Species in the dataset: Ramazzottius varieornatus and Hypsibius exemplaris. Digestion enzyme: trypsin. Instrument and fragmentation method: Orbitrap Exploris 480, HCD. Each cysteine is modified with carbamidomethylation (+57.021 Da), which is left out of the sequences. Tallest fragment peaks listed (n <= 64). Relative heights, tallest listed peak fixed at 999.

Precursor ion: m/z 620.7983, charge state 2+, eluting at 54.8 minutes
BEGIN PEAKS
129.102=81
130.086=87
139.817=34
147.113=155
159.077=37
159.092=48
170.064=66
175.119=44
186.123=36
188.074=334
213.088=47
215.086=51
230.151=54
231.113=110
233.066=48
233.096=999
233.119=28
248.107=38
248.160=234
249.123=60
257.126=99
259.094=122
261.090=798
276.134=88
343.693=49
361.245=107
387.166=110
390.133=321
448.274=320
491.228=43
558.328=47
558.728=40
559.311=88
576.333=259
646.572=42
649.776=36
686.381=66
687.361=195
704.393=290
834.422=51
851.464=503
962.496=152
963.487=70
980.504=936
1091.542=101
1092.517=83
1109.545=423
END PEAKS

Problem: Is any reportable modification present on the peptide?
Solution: No modifications to list.

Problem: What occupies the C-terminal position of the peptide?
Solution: Lysine, written K.

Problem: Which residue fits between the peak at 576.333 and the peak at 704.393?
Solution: It works out to 128.060, which fits glutamine (Q) (residue mass 128.059).

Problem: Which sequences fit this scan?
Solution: MEEFQQSLTK - high, 99%

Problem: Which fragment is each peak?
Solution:
147.113 y1
248.160 y2
361.245 y3
448.274 y4
576.333 y5
704.393 y6
851.464 y7
980.504 y8
1109.545 y9
261.090 b2
390.133 b3
129.102 y1-H2O
130.086 y1-NH3
230.151 y2-H2O
558.328 y5-H2O
559.311 y5-NH3
686.381 y6-H2O
687.361 y6-NH3
343.693 y6-H2O++
962.496 y8-H2O
963.487 y8-NH3
1091.542 y9-H2O
1092.517 y9-NH3
233.096 a2
257.126 int. QQ
259.094 int. EE
276.134 int. FQ
491.228 int. FQQS

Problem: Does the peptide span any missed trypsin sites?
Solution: Zero missed sites.

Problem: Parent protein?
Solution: Phosphoglycerate kinase (RvY_17552-1, A0A1D1W2I0, Ramazzottius varieornatus), residues 285 to 294.